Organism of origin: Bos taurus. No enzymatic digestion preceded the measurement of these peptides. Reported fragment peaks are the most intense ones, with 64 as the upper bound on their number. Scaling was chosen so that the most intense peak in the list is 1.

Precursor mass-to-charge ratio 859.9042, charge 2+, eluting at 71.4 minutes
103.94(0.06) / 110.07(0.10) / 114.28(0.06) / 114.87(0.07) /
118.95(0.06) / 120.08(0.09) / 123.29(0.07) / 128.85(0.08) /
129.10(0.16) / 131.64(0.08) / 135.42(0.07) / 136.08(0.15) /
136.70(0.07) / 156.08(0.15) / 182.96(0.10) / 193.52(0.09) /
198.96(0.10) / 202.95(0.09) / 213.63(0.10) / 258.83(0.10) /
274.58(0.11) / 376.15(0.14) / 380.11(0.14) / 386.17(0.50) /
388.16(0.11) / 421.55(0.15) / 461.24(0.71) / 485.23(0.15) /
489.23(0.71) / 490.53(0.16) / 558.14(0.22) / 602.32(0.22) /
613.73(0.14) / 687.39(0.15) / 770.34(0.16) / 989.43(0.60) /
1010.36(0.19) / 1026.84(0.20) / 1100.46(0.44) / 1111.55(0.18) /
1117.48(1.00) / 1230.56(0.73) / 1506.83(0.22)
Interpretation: (pyro)-QTYIIQEEM(ox)VVTEH 99%
Modified residues: cyclisation to pyroglutamate on the N-terminus and oxidation on M9
Formula: C75H115N17O27S
Precursor error: +4.0 ppm
Matched intensity: 61%
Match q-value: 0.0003
Protein: Integral membrane protein 2C (ITM2C, A2VDN0)
Observed mass: 1717.794 Da
Residues the ladder does not order: Q1-Y3, E7-V10, T12-E13
Matched peaks: 156.08 is y1 +H; 386.17 is y3 +TE; 485.23 is y4 +V; 989.43 is y8; 1117.48 is y9 +Q; 1230.56 is y10 +I; 376.15 is b3 +(pyro)-QTY; 489.23 is b4 +I; 602.32 is b5 +I; 1100.46 is y9-NH3; 461.24 is a4; 110.07 is imm H; 136.08 is imm Y